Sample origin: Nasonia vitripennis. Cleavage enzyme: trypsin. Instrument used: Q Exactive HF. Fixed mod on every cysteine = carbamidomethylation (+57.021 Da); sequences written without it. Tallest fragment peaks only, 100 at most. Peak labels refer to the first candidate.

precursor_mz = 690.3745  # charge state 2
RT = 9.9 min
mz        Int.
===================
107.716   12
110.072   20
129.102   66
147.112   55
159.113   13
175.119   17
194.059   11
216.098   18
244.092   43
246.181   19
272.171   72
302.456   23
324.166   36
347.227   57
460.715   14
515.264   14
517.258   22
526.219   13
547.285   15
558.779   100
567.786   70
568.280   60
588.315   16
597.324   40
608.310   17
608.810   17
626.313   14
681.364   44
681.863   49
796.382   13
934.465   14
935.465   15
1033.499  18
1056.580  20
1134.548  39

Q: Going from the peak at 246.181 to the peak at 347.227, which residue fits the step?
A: The separation is 101.046, consistent with threonine (T) at residue mass 101.048.

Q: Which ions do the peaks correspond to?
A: 147.112: y1+ | 246.181: y2+ | 347.227: y3+ | 1056.580: y9+ | 597.324: y10++ | 324.166: b3+ | 526.219: b5+ | 460.715: b8++ | 1033.499: b9+ | 517.258: b9++ | 1134.548: b10+ | 567.786: b10++ | 129.102: y1-H2O+ | 588.315: y10-H2O++ | 558.779: b10-H2O++ | 608.310: b11-H2O++ | 608.810: b11-NH3++ | 159.113: a2+ | 681.364: parent-H2O++ | 681.863: parent-NH3++ | 110.072: H immonium

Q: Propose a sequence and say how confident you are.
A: SVHSDRHTITVK
Chance of being right: 0.99
Next best: none

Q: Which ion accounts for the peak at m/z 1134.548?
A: The peak at m/z 1134.548 comes from b10+, that is, the first 10 residues (SVHSDRHTIT), charge 1+.

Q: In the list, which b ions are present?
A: b3, b5, b8, b9 and b10.

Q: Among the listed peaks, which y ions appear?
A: y1, y2, y3, y9 and y10.